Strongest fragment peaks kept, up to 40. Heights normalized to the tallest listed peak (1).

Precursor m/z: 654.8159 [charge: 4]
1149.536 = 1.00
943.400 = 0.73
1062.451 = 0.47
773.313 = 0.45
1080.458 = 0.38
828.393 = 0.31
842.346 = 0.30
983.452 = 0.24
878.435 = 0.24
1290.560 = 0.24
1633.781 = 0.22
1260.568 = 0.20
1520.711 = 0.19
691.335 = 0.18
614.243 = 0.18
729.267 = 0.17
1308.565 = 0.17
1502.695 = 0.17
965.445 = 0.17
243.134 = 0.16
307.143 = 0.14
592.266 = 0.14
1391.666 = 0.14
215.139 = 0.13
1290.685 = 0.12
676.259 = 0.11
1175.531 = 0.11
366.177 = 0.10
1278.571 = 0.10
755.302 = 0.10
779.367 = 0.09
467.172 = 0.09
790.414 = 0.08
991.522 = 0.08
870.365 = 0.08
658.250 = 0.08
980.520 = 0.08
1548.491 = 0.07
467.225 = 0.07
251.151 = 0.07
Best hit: C[Carbamidomethyl]KEEEPPLIEIEPSHHVAC[Carbamidomethyl]WR
Estimated probability: 99%
Modifications: carbamidomethylation on C1 and carbamidomethylation on C19; Calculated monoisotopic mass: 2615.2261 Da; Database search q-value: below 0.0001; From protein: ABC transporter ATP-binding protein (FUT82_05580, A0AAE6ISN8); Location: 305-325; Order not shown by the fragments: C1-E5, P13-S14, A18-R21
Marked peaks: 215.139 int(IE-CO) | 243.134 int(IE) | 592.266 y4 | 658.250 b5-H2O | 676.259 b5 | 691.335 y5 | 755.302 b6-H2O | 773.313 b6 | 828.393 y6 | 870.365 b7 | 965.445 y7 | 983.452 b8 | 1149.536 y9 | 1260.568 y10-H2O | 1278.571 y10 | 1391.666 y11 | 1502.695 y12-H2O | 1520.711 y12 | 1633.781 y13

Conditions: The protease used was trypsin. Run on Q Exactive.